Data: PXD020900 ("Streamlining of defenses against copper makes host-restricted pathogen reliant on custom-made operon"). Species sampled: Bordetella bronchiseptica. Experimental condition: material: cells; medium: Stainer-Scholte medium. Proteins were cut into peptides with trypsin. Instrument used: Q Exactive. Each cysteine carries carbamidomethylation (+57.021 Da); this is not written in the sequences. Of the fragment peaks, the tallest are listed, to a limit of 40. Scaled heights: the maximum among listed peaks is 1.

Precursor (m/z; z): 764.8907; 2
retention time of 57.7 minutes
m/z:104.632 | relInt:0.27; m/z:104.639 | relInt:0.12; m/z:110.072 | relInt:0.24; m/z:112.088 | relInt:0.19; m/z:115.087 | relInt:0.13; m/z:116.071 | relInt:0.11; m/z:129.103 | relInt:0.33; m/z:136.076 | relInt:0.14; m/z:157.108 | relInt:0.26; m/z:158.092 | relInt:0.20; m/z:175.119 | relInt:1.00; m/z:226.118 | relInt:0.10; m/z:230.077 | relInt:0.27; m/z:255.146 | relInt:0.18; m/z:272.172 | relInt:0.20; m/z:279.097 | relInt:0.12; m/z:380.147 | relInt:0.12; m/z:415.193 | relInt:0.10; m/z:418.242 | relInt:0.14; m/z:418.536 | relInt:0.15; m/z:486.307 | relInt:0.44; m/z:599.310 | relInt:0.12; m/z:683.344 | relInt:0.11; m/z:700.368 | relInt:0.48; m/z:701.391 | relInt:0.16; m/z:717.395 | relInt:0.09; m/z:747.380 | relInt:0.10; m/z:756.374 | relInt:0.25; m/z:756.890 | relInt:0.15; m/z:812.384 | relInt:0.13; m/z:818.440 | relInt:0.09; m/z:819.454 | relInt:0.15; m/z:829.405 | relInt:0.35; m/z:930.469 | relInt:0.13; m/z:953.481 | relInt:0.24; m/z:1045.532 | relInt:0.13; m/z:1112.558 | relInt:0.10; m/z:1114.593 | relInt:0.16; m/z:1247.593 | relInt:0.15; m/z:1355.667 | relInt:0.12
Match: REEAITEPGSNAVR
Reliability: 90%
Matched intensity: 45%
Bonds covered: 5 of 13
Source protein: Ectoine dioxygenase (ectD, Q7WHJ0)
Organism: Bordetella bronchiseptica
Observed mass: 1527.767 Da
Ion assignments: 175.119 is y1; 930.469 is y9; 1114.593 is y11; 415.193 is b3; 599.310 is b5; 700.368 is b6; 829.405 is b7; 157.108 is y1-H2O; 158.092 is y1-NH3; 1355.667 is y13-NH3; 683.344 is b6-NH3; 812.384 is b7-NH3; 756.374 is prec-NH3^2+; 112.088 is Imm-R-NH3